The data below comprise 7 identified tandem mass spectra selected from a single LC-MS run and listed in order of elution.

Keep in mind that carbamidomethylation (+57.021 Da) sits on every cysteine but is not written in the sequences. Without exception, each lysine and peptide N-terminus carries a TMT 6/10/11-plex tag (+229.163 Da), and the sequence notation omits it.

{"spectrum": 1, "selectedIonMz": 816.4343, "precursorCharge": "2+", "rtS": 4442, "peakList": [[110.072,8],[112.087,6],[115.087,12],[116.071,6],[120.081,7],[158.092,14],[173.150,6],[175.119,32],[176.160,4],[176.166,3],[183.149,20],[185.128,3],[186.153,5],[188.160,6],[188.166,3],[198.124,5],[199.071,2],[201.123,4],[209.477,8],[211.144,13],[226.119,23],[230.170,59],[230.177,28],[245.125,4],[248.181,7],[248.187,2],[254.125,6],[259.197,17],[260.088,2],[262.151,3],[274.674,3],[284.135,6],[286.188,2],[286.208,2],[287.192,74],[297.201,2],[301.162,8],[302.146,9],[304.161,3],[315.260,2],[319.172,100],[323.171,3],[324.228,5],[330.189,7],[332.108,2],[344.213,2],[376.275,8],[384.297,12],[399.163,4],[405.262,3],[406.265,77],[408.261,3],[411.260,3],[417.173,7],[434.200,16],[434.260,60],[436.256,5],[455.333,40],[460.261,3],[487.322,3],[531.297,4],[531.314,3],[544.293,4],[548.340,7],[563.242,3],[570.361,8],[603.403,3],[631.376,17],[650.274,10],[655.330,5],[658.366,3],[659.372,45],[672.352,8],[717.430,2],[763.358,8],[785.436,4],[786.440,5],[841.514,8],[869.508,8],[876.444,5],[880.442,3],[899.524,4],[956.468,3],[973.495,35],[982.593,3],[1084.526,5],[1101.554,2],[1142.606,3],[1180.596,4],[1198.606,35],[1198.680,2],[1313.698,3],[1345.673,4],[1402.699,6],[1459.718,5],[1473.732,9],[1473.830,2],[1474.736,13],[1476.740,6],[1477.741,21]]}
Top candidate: GFPQPILSEDGSR (99%)
Explained intensity: 70%; Bond coverage: 12 of 12; Species: Homo sapiens; Order not fixed by the main ion series: none
What each peak is:
R-NH3 immonium	112.09
F immonium	120.08
y1-NH3	158.09
y1	175.12
PI-CO internal	183.15
PQ-CO internal	198.12
LS internal	201.12
PI internal	211.14
PQ internal	226.12
cleaved tag	230.17
y2-NH3	245.13
a1	259.20
DGS internal	260.09
y2	262.15
b1	287.19
y3-H2O	301.16
y3-NH3	302.15
y3	319.17
PQP internal	323.17
PIL internal	324.23
SED internal	332.11
a2	406.27
PILS internal	411.26
y4-NH3	417.17
y4	434.20
b2	434.26
PQPI internal	436.26
b3	531.31
y5	563.24
a4	631.38
y6	650.27
PILSED internal	655.33
b4	659.37
y7	763.36
a6	841.51
b6	869.51
y8	876.44
y9-NH3	956.47
y9	973.50
b7	982.59
y10-NH3	1084.53
y10	1101.55
y11-H2O	1180.60
y11	1198.61
b10	1313.70
y12	1345.67

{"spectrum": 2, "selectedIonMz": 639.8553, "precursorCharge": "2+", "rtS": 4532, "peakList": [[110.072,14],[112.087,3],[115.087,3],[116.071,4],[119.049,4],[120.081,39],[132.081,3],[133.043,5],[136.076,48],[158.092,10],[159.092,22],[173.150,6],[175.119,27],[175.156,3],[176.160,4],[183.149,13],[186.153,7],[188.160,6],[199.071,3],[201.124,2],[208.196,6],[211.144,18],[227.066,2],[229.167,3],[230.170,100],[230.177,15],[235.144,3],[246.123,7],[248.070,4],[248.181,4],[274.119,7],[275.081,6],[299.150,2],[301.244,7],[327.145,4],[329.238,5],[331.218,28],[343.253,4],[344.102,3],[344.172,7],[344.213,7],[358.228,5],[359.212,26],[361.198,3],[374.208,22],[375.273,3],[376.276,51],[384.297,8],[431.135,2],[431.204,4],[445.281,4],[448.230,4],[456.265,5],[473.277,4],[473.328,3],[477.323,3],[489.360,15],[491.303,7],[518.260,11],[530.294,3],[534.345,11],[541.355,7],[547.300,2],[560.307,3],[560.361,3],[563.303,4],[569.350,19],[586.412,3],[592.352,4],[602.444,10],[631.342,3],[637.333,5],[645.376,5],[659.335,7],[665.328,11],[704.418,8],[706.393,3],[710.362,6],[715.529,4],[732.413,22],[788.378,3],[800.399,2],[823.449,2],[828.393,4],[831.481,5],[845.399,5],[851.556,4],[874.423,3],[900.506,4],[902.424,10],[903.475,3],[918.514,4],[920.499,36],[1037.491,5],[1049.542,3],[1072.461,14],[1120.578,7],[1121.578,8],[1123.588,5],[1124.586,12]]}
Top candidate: EPLYVSWR (99%)
Explained intensity: 47%; Bond coverage: 7 of 7; Species: Homo sapiens; Order not fixed by the main ion series: none
What each peak is:
R-NH3 immonium	112.09
Y immonium	136.08
y1-NH3	158.09
W immonium	159.09
y1	175.12
cleaved tag	230.17
a1	331.22
y2-NH3	344.17
b1	359.21
y2	361.20
PLY internal	374.21
y3-NH3	431.20
y3	448.23
b2	456.27
PLYV internal	473.28
a3	541.36
y4	547.30
PLYVS internal	560.31
b3	569.35
prec-NH3^2+	631.34
a4	704.42
y5	710.36
b4	732.41
y6	823.45
b5	831.48
b6-H2O	900.51
y7-NH3	903.48
b6	918.51
y7	920.50
Probable second peptide in the scan: QCFYEDIAQGTK/3 at m/z 640.00, with y1 376.28, y2 477.32, b2 518.26, y3 534.35, b3 665.33, b4 828.39, b6 1072.46

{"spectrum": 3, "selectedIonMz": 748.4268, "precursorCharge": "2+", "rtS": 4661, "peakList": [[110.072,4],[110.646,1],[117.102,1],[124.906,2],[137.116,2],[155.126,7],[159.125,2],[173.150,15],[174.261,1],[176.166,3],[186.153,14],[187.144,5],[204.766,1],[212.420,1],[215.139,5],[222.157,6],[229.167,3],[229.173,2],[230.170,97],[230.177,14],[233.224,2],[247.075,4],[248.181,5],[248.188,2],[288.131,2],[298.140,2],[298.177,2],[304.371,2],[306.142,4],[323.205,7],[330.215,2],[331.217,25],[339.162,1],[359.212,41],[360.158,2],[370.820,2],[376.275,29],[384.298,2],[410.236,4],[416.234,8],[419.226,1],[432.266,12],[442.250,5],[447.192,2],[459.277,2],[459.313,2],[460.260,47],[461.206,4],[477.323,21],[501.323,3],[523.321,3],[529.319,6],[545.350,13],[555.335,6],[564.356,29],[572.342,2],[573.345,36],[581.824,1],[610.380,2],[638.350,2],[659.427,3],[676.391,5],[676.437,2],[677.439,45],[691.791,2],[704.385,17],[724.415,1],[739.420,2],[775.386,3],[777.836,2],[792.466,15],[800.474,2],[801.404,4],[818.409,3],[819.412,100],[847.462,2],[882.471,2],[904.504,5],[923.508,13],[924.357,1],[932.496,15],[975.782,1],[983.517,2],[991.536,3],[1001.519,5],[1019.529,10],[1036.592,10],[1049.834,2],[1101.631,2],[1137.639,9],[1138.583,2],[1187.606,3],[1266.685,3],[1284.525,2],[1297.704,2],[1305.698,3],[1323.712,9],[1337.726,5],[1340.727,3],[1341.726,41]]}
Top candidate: ETLMDLSTK (99%)
Explained intensity: 72%; Bond coverage: 8 of 8; Species: Homo sapiens; Order not fixed by the main ion series: none
What each peak is:
TL-CO internal	187.14
TL internal	215.14
cleaved tag	230.17
MD internal	247.08
y4-H2O^2+	330.22
a1	331.22
b1	359.21
LMD internal	360.16
y1	376.28
a2	432.27
b2-H2O	442.25
MDLS internal	447.19
y2-H2O	459.31
b2	460.26
TLMD internal	461.21
y2	477.32
a3	545.35
b3-H2O	555.34
y3	564.36
b3	573.35
y4-H2O	659.43
a4	676.39
y4	677.44
b4	704.39
prec-H2O^2+	739.42
y5	792.47
b5-H2O	801.40
b5	819.41
a6	904.50
y6	923.51
b6	932.50
a7	991.54
b7-H2O	1001.52
b7	1019.53
y7	1036.59
y8	1137.64

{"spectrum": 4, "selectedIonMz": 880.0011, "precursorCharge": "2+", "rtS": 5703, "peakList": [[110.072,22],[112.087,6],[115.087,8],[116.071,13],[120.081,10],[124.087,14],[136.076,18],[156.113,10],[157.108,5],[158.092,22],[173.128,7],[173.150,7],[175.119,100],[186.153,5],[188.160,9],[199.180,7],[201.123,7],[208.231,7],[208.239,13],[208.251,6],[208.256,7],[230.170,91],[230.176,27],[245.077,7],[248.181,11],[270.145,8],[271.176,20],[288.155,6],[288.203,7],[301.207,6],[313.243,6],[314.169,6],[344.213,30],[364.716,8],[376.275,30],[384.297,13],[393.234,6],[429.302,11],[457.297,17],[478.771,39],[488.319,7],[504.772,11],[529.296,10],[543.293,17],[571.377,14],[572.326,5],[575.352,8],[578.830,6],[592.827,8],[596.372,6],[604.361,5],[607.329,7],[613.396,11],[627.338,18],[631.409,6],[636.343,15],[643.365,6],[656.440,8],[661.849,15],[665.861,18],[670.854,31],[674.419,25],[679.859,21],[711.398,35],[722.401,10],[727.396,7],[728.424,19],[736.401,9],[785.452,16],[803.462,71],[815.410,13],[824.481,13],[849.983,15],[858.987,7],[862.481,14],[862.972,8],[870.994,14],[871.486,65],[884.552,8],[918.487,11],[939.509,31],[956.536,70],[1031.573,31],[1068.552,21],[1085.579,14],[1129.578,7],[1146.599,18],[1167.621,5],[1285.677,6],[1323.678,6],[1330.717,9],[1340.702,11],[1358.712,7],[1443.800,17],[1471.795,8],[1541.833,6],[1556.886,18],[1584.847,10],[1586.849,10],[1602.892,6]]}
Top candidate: NLRDIDEVSSLLR (99%)
Explained intensity: 68%; Bond coverage: 12 of 12; Species: Homo sapiens; Order not fixed by the main ion series: none
What each peak is:
R-NH3 immonium	112.09
y1-H2O	157.11
y1-NH3	158.09
SL-CO internal	173.13
y1	175.12
SL internal	201.12
cleaved tag	230.17
DE internal	245.08
SSL-H2O internal	270.15
y2-NH3	271.18
SSL internal	288.16
y2	288.20
b1	344.21
y7-H2O^2+	393.23
a2	429.30
b2	457.30
b6^2+	478.77
y4	488.32
b7^2+	543.29
y5	575.35
b8^2+	592.83
b3-NH3	596.37
b3	613.40
b9-H2O^2+	627.34
b9^2+	636.34
b10-H2O^2+	670.85
y6	674.42
b10^2+	679.86
b4-NH3	711.40
b11-H2O^2+	727.40
b4	728.42
b11^2+	736.40
y7-H2O	785.45
y7	803.46
b5-NH3	824.48
prec-H2O^2+	870.99
prec-NH3^2+	871.49
y8	918.49
b6-NH3	939.51
b6	956.54
y9	1031.57
b7-NH3	1068.55
b7	1085.58
y10-NH3	1129.58
y10	1146.60
b8-NH3	1167.62
y11-NH3	1285.68
a10	1330.72
b10-H2O	1340.70
b10	1358.71
a11	1443.80
b11	1471.80

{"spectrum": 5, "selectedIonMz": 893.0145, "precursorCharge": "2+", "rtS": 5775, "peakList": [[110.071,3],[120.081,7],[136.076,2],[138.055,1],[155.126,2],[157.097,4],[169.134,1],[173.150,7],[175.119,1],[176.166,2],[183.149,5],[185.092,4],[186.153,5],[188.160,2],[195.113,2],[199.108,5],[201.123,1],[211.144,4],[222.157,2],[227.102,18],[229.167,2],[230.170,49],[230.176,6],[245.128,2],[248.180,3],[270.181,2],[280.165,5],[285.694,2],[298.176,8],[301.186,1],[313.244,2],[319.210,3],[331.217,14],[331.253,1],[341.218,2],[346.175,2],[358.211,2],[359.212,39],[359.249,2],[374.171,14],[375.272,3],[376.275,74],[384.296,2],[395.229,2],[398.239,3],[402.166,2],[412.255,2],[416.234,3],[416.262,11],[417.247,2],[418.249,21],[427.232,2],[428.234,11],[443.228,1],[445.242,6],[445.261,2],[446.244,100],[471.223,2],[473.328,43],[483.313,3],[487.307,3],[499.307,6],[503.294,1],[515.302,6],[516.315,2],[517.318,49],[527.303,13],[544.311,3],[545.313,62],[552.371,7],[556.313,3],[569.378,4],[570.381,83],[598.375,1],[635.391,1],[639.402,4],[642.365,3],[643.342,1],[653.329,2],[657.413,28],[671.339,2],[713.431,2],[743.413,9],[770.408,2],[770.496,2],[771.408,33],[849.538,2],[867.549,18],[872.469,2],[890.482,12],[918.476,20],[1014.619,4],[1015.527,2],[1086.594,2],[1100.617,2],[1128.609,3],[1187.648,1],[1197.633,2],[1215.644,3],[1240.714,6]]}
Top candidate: ESVPEFPLSPPK (99%)
Explained intensity: 86%; Bond coverage: 11 of 11; Species: Homo sapiens; Order not fixed by the main ion series: none
What each peak is:
F immonium	120.08
SP-CO internal	157.10
PL-CO internal	183.15
SP internal	185.09
PP internal	195.11
PE-CO internal	199.11
LS internal	201.12
PL internal	211.14
PE internal	227.10
cleaved tag	230.17
FP internal	245.13
PLS-H2O internal	280.17
PLS internal	298.18
a1	331.22
FPL internal	358.21
b1	359.21
y1-NH3	359.25
PEF internal	374.17
y1	376.28
PLSP internal	395.23
a2	418.25
b2-H2O	428.23
FPLS internal	445.24
b2	446.24
PEFP internal	471.22
y2	473.33
a3	517.32
b3-H2O	527.30
b3	545.31
y3-H2O	552.37
y3	570.38
y4-H2O	639.40
b4	642.37
y4	657.41
PEFPLS internal	671.34
a5	743.41
y5	770.50
b5	771.41
y6-H2O	849.54
y6	867.55
a6	890.48
b6	918.48
y7	1014.62
b7	1015.53
a8	1100.62
b8	1128.61
a9	1187.65
b9-H2O	1197.63
b9	1215.64
y9	1240.71

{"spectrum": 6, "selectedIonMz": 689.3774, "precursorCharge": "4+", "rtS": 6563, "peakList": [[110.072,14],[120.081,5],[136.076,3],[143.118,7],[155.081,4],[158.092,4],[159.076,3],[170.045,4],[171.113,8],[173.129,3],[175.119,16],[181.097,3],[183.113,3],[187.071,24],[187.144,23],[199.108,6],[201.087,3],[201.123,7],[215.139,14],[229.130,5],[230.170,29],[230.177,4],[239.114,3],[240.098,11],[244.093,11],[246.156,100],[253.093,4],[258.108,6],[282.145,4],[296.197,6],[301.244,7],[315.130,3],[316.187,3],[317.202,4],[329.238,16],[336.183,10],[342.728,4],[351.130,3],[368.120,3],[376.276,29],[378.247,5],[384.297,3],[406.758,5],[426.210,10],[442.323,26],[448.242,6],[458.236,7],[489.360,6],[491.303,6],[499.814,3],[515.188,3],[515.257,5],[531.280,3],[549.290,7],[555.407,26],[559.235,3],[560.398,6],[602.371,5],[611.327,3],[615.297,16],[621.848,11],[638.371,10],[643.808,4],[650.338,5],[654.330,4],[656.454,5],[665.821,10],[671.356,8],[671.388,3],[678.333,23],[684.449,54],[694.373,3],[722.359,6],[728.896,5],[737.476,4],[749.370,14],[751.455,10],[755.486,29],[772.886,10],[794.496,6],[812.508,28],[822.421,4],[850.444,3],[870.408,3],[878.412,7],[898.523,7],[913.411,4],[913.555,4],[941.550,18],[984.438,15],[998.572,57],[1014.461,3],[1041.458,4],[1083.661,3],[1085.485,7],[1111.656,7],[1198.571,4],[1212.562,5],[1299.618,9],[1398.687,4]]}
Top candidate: VLLEAGEGLVTITPTTGSDGRPDAR (99%)
Explained intensity: 69%; Bond coverage: 18 of 24; Species: Homo sapiens; Order not fixed by the main ion series: P14-D19, G20-R21
What each peak is:
GL-CO internal	143.12
y1-NH3	158.09
TG internal	159.08
GL internal	171.11
VT-CO internal	173.13
y1	175.12
y3^2+	181.10
VT-H2O internal	183.11
GE internal	187.07
TI-CO internal	187.14
TP internal	199.11
EA internal	201.09
VT internal	201.12
TI internal	215.14
y2-NH3	229.13
cleaved tag	230.17
EAG-H2O internal	240.10
GEG internal	244.09
y2	246.16
EAG internal	258.11
a1	301.24
AGEG internal	315.13
TIT internal	316.19
b1	329.24
y6^2+	336.18
DGRP internal	426.21
b2	442.32
y4	458.24
b3	555.41
PTTGSD internal	559.24
y12^2+	615.30
y6-NH3	654.33
a4	656.45
y13^2+	665.82
y6	671.36
b4	684.45
y14^2+	722.36
b5-H2O	737.48
b5	755.49
y15^2+	772.89
b6-H2O	794.50
b6	812.51
y16^2+	822.42
y9-NH3	913.41
a7	913.56
b7	941.55
b8	998.57
y10-NH3	1014.46
a9	1083.66
b9	1111.66
y12-NH3	1212.56

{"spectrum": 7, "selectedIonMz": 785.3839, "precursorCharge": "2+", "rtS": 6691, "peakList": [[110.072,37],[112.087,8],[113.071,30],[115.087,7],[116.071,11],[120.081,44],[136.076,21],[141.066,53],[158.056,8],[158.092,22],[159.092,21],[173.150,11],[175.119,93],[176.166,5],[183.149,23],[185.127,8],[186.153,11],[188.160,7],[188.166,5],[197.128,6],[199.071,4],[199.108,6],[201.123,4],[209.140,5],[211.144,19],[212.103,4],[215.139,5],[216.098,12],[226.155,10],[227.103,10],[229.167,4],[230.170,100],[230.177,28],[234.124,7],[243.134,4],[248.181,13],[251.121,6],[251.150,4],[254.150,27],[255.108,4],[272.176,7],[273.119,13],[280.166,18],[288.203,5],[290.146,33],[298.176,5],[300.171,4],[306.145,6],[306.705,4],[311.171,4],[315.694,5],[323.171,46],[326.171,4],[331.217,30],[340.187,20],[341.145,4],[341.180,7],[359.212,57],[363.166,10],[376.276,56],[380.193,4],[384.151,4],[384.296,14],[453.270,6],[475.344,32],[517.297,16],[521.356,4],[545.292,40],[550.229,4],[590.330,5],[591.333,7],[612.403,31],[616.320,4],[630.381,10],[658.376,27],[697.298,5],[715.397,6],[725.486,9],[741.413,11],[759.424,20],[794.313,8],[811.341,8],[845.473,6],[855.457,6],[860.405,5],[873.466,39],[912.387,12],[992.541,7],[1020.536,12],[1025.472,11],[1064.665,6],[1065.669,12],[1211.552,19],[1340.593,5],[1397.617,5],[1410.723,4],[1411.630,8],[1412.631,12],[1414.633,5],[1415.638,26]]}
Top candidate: EWLTNFMEDR (99%)
Explained intensity: 45%; Bond coverage: 8 of 9; Order not fixed by the main ion series: M7-E8
What each peak is:
R-NH3 immonium	112.09
F immonium	120.08
y1-NH3	158.09
W immonium	159.09
y1	175.12
cleaved tag	230.17
y2-NH3	273.12
y2	290.15
a1	331.22
b1	359.21
TNF internal	363.17
a2	517.30
b2	545.29
y4	550.23
a3	630.38
b3	658.38
y5	697.30
b4-H2O	741.41
b4	759.42
y6-NH3	794.31
y6	811.34
a5	845.47
b5-H2O	855.46
b5	873.47
y7	912.39
a6	992.54
b6	1020.54
y8	1025.47
y9	1211.55

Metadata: The sample was prepared from Homo sapiens. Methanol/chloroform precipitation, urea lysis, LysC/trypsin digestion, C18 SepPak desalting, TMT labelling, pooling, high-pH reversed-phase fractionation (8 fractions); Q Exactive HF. Protease for the digest: trypsin. Precursors were fragmented using HCD; instrument: Q Exactive HF.